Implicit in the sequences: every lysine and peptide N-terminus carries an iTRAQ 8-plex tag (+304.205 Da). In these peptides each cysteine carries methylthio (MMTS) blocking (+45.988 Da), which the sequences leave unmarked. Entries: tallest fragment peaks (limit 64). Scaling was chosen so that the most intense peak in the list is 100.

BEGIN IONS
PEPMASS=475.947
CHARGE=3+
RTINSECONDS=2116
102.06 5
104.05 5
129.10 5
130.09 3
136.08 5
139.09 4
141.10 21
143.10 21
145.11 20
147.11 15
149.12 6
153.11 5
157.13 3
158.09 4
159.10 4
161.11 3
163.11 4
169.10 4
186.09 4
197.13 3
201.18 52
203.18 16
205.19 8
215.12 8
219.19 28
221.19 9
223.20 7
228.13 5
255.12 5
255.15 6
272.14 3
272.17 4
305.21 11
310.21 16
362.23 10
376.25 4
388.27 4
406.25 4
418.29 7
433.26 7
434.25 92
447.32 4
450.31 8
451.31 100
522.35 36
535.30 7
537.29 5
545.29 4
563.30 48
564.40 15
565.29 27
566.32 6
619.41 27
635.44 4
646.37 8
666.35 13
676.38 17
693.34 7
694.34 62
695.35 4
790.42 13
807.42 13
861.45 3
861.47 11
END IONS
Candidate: EMELPAK (confidence 98%)
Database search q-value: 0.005
Annotation: imm(E) 102.06, imm(M) 104.05, internal PA-CO 141.10, internal PA 169.10, cleaved tag 305.21, y(3)++ 310.21, b(1) 434.25, y(1) 451.31, y(2) 522.35, a(2) 537.29, b(2) 565.29, y(3) 619.41, b(3) 694.34, b(4) 807.42

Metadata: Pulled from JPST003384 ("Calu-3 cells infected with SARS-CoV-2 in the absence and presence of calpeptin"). The sample analysed here came from Homo sapiens. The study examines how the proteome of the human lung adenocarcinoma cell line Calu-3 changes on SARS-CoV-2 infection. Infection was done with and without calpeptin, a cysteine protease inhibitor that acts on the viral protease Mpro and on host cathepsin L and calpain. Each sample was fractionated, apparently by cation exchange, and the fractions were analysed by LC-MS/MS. Recorded for this sample: strain: Calu-3; material: cells. Proteolytic enzyme: trypsin. The data come from TripleTOF 5600.